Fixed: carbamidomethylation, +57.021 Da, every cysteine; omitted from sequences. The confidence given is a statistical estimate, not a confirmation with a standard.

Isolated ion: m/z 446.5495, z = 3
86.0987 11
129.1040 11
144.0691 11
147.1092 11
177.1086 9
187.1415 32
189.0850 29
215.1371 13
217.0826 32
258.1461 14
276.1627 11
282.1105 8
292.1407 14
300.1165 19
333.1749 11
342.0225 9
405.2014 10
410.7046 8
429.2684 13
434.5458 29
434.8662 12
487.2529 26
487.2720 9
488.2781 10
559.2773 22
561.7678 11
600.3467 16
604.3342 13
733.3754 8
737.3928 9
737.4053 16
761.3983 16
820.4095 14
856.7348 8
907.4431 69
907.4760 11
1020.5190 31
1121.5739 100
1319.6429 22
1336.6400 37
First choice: DTTLSSEAKEEK 0.99
Chemical formula: C54H92N14O25 | Mass error: -6.8 ppm | Bonds covered: 7 of 11 | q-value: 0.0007 | From protein: Fe(2+) transporter FeoB (feoB, O25396) | Location: 490-501 | Organism: Helicobacter pylori | Order not shown by the fragments: D1-T2, A8-K9, E10-K12
Ions assigned: 405.2014 [y3 +EEK]; 604.3342 [y5 +AK]; 733.3754 [y6 +E]; 820.4095 [y7 +S]; 410.7046 [y7^2+]; 907.4431 [y8 +S]; 1020.5190 [y9 +L]; 1121.5739 [y10 +T]; 217.0826 [b2 +DT]; 129.1040 [y1-H2O]; 258.1461 [y2-H2O]; 300.1165 [b3-H2O]; 189.0850 [a2]; 86.0987 [immonium L/I]

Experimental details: Sample details: organism: Helicobacter pylori. Cleavage enzyme: trypsin.